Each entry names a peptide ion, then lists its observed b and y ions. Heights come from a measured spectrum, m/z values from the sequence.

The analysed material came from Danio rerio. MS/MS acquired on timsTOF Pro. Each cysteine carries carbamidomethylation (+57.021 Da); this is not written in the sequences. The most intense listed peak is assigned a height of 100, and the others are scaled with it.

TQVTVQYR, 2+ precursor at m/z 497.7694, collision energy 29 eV
230.114 65 b2
329.182 33 b3
338.182 25 y2
430.230 10 b4
466.241 48 y3
565.309 26 y4
657.357 5 b6
666.357 100 y5
765.425 12 y6
893.484 25 y7

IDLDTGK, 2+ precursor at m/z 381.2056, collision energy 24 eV
204.134 10 y2
229.118 22 b2
305.182 85 y3
420.209 58 y4
457.229 19 b4
533.293 54 y5
648.320 100 y6

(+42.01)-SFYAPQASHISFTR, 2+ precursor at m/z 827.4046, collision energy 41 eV
276.167 28 y2
277.118 100 b2
423.235 12 y3
440.182 100 b3
510.267 57 y4
511.219 18 b4
608.271 25 b5
623.351 40 y5
736.330 12 b6
760.410 41 y6
807.367 25 b7
847.442 19 y7
894.399 16 b8
918.479 30 y8
1031.458 4 b9
1046.538 18 y9
1143.591 4 y10
1144.542 13 b10
1214.628 22 y11

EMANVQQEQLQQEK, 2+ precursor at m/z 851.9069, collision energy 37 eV
261.090 32 b2
276.155 32 y2
332.127 65 b3
404.214 44 y3
446.170 54 b4
532.273 48 y4
545.239 59 b5
645.357 100 y5
673.297 14 b6
773.415 59 y6
801.356 69 b7
902.458 86 y7
1030.516 52 y8
1158.575 69 y9
1171.541 15 b10
1257.643 44 y10
1371.686 38 y11
1442.723 32 y12